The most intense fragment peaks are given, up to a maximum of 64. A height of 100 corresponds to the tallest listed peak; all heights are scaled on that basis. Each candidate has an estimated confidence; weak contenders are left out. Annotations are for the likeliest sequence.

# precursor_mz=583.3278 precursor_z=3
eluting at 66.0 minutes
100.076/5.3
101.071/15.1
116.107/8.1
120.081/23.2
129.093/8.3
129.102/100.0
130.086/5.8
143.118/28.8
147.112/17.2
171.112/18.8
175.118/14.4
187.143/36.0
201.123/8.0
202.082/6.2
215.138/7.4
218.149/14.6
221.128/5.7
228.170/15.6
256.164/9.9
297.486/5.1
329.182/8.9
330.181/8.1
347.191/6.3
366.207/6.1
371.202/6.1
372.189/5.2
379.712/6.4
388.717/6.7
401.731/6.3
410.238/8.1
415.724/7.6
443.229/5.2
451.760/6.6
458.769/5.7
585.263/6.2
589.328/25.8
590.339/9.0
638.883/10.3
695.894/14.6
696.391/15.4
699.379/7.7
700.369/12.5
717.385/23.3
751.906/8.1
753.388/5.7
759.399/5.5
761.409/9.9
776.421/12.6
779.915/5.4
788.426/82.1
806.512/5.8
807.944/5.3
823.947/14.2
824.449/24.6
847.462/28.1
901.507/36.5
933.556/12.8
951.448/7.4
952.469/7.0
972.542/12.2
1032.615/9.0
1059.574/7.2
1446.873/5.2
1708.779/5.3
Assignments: 147.112 -> y(1) +K | 218.149 -> y(2) +A | 347.191 -> y(3) +E | 589.328 -> y(4) +K(gg) | 717.385 -> y(5) +Q | 788.426 -> y(6) +A | 901.507 -> y(7) +L | 972.542 -> y(8) +A | 1059.574 -> y(9) +S | 228.170 -> b(2) +VK | 776.421 -> b(7) | 388.717 -> b(7)++ | 847.462 -> b(8) +A | 129.102 -> y(1)-H2O | 130.086 -> y(1)-NH3 | 201.123 -> y(2)-NH3 | 329.182 -> y(3)-H2O | 699.379 -> y(5)-H2O | 759.399 -> b(7)-NH3 | 379.712 -> b(7)-H2O++ | 415.724 -> b(8)-NH3++ | 202.082 -> internal NS | 256.164 -> internal ALA | 371.202 -> internal QK(gg) | 101.071 -> imm Q | 120.081 -> imm F
Leading candidate: VKVTFNSALAQK(gg)EAK [firm]
Modifications: a diglycine remnant of ubiquitin on K12
Calculated mass: 1746.9628 Da
Error: -0.7 ppm
Share of listed intensity explained: 57%

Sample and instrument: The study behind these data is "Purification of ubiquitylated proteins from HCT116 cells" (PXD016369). Taxon: Homo sapiens. Experimental condition: strain: HCT116; material: cells; health: colon carcinoma; treatment: untreated; dose: 0 M; time: 0 min; extract: di-Gly peptide enrichment of TUBE-captured ubiquitylated proteins. The peptides come from proteins digested with trypsin. Instrument | Q Exactive.